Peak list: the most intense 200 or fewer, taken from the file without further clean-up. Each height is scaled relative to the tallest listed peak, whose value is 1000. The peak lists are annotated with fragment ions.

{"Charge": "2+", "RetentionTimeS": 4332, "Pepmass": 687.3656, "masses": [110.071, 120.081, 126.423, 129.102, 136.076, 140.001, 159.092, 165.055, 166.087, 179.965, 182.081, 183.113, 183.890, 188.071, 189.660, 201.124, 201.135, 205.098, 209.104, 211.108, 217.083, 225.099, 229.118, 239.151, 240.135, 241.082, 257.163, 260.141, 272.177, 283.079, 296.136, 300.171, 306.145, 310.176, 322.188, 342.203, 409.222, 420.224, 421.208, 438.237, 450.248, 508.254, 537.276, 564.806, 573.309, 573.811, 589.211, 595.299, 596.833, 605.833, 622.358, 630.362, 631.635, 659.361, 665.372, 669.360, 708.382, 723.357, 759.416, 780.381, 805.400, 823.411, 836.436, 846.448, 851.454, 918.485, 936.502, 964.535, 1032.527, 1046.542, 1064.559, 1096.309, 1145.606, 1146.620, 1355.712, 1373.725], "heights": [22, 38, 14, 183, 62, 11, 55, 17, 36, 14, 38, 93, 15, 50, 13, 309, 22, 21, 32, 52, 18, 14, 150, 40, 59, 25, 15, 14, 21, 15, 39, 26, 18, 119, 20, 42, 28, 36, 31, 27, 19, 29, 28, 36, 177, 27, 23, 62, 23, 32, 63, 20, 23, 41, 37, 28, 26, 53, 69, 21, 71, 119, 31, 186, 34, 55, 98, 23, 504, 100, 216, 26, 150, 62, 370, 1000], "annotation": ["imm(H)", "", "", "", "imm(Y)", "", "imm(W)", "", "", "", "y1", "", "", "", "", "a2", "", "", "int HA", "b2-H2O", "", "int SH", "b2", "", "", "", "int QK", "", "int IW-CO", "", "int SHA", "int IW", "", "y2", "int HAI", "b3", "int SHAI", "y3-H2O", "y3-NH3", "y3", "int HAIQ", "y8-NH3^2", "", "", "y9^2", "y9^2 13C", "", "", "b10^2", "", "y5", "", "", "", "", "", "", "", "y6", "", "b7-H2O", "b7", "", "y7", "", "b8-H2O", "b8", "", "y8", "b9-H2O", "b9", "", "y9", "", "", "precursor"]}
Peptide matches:
1. EVIWSHAIQKY [confident, 99%]
Formula: C65H96N16O17; Calculated monoisotopic mass: 1372.7139 Da; Share of listed intensity explained: 70%; Bond coverage: 9 of 10; Protein: Actin-related protein 8 (ACTR8, Q9H981); Species: Homo sapiens; Observed mass: 1372.717 Da

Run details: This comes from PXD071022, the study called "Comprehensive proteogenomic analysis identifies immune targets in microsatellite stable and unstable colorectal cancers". Material from Homo sapiens was analysed. The sample: material: primary tumor tissue (large intestine); clinical group: colorectal adenocarcinoma; extract: HLA class I peptides (W6/32 immunoprecipitation). Prep note: protease digestion skipped. Measurements were performed with Orbitrap Ascend as the instrument.